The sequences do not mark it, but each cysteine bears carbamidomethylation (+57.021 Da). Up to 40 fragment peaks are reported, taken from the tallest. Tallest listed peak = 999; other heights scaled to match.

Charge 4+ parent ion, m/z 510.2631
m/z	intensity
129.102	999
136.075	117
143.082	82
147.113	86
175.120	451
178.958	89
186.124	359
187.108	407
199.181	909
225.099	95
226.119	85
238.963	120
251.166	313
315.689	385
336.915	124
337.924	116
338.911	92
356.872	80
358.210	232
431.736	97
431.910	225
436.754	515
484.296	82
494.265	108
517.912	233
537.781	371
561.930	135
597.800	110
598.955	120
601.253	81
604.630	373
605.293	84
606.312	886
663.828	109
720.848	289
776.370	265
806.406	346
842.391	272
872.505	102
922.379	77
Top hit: LIKDQNDHSDLEEGIRR
Match confidence: 99%
Other contenders: none found
Chemical formula: C84H140N28O31
Precursor error: -0.3 ppm
Bonds covered: 11 of 16
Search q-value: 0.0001
Precursor neutral mass: 2037.023 Da
Order taken from the database: D4-Q5, L11-E12, G14-R16
Interpreted peaks:
175.120 y1
199.181 a2
225.099 int HS
251.166 y4^2
315.689 y5^2
436.754 y7^2
484.296 y4-NH3
494.265 y8^2
537.781 y9^2
561.930 y14^3
597.800 y10-NH3^2
604.630 y15^3
606.312 y10^2
663.828 y11^2
720.848 y12^2
776.370 y13-NH3^2
842.391 y14^2
872.505 y7

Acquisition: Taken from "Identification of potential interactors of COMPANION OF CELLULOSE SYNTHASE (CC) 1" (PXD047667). The sample derives from Arabidopsis thaliana. Enzyme: trypsin. Tandem mass spectra were obtained on Q Exactive HF by means of HCD fragmentation.